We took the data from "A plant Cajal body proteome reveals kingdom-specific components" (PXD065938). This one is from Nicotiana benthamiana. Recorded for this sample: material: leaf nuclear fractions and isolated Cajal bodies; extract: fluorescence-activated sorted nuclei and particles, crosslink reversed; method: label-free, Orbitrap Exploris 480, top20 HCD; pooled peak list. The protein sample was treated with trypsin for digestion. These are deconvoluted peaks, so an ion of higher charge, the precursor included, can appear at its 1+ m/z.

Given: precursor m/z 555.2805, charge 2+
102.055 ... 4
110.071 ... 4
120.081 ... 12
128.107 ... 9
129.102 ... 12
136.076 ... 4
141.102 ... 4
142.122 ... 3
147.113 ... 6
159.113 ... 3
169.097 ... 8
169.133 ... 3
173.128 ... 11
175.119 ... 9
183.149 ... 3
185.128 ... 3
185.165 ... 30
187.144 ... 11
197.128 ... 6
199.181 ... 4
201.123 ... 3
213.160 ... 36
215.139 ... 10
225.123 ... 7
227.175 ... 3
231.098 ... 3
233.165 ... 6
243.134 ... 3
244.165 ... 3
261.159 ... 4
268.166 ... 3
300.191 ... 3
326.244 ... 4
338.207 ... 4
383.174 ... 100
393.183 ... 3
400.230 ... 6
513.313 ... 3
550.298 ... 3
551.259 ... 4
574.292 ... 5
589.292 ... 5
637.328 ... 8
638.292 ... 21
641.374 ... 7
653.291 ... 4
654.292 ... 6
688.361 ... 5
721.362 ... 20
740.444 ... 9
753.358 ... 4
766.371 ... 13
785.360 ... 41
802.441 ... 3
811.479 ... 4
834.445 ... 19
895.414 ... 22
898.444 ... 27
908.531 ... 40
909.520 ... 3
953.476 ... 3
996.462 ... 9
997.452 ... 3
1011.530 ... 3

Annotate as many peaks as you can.
* 175.12 = y1
* 550.30 = y4
* 637.33 = y5
* 766.37 = y6
* 895.41 = y7
* 996.46 = y8
* 215.14 = b2
* 197.13 = b2-H2O
* 187.14 = a2
* 102.06 = imm E
* 120.08 = imm F

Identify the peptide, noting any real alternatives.
LTEESFLDR (prob. 0.90)

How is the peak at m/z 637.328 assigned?
Identity of m/z 637.328: y5 - the last 5 residues (SFLDR), charge 1+.